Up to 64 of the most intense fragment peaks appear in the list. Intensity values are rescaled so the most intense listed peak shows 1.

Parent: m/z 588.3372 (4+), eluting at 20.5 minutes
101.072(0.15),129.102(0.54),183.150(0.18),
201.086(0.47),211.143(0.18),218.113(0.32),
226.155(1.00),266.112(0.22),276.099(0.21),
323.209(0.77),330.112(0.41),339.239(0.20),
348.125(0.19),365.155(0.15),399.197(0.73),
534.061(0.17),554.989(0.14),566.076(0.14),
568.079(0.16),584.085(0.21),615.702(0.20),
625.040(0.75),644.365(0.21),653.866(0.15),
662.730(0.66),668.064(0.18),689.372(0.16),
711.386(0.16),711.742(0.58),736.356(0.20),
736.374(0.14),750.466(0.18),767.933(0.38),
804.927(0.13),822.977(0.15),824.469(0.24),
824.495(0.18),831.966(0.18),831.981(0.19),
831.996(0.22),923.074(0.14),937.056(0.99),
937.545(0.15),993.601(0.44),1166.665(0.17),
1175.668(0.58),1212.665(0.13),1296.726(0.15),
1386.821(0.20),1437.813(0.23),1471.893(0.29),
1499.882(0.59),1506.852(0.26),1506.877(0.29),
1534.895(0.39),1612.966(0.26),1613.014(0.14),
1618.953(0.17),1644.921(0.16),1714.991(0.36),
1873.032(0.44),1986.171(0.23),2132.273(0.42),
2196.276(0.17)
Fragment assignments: 218.113 (y2 +QA) | 365.155 (y3 +M[Oxidation]) | 211.143 (b2 +LP) | 339.239 (b3 +K) | 831.981 (b15(2+)) | 554.989 (b15(3+)) | 937.056 (b17(2+) +PL) | 625.040 (b17(3+)) | 1986.171 (b18 +L) | 993.601 (b18(2+)) | 662.730 (b18(3+)) | 711.742 (b19(3+) +M[Oxidation]) | 201.086 (y2-17) | 348.125 (y3-17) | 1644.921 (b15-18) | 822.977 (b15-18(2+)) | 183.150 (a2) | 584.085 (precursor-17(4+)) | 1175.668 (precursor(2+)) | 323.209 (internal PKP) | 101.072 (imm. Q)
Potential peptides: {"LPKPPKPVSKMRMATPLLM[Oxidation]QA": "fairly high"}
PTMs: oxidation on M19
Chemical formula: C105H184N28O26S3
Calculated monoisotopic mass: 2349.3099 Da
Precursor error: +4.2 ppm
Cleavages seen: 6 of 20
Protein match: HLA class II histocompatibility antigen gamma chain (CD74, P04233)
Protein's organism: Homo sapiens

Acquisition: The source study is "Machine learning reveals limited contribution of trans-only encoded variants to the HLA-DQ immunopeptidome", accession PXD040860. The biological source of the sample is Homo sapiens. Note that the peptides were measured with no protease digestion. Mass spectrometer used: TripleTOF 5600.